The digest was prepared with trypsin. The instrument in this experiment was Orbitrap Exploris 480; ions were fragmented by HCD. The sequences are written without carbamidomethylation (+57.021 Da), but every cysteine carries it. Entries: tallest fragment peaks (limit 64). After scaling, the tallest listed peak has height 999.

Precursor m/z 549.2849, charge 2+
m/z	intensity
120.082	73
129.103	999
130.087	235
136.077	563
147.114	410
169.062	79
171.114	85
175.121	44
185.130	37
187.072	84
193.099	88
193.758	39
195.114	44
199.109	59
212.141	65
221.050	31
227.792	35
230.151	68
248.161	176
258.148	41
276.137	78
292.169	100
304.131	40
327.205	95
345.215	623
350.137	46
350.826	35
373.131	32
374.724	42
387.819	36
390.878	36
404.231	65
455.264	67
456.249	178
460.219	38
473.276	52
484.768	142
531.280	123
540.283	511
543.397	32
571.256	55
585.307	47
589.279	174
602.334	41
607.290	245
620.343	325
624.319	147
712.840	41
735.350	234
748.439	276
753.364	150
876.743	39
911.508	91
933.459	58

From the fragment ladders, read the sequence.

The precursor ion at m/z 549.2849 carries charge 2+, so its neutral mass is 1096.555 Da.

y-ion series, C-terminus onward, starting at 19.018 (water plus a proton):
y1 147.114: +128.096 = K
y2 248.161: +101.047 = T
y3 345.215: +97.054 = P
y4 473.276: +128.061 = Q
y5 620.343: +147.067 = F
y6 748.439: +128.096 = K
y7 911.508: +163.069 = Y
Whole peptide (MH+) minus the last y ion: 186.05 = possibly A + D, or E + G

b ladder, starting at 1.007 for a proton, read from the N-terminus:
b ion 187.072: +186.065 = possibly W, or A + D, or E + G
b ion 350.137: +163.065 = Y
b ion 753.364: +403.227 = a gap, not read here
From the end of the b ladder to the whole peptide (MH+, less water): 326.19 = a gap, not read here

Sequence with mass gaps: [186.065]YKFQPTK.

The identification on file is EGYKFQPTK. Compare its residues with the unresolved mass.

186.065 Da is EG, whose residues add up to 186.064.
The whole peptide comes to 1096.555 Da, against 1096.555 measured.

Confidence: very strong
Fragment annotation: [(120.082, "imm(F)"), (129.103, "y1-H2O"), (130.087, "y1-NH3"), (136.077, "imm(Y)"), (147.114, "y1"), (169.062, "b2-H2O"), (171.114, "internal PT-CO"), (187.072, "b2"), (199.109, "internal PT"), (230.151, "y2-H2O"), (248.161, "y2"), (276.137, "internal FQ"), (292.169, "internal YK"), (327.205, "y3-H2O"), (345.215, "y3"), (350.137, "b3"), (374.724, "y6 2+"), (404.231, "internal KFQ"), (455.264, "y4-H2O"), (456.249, "y7 2+"), (460.219, "b4-H2O"), (473.276, "y4"), (484.768, "y8 2+"), (540.283, "p-H2O 2+"), (602.334, "y5-H2O"), (607.290, "b5-H2O"), (620.343, "y5"), (735.350, "b6-H2O"), (748.439, "y6"), (753.364, "b6"), (911.508, "y7"), (933.459, "b8-H2O")]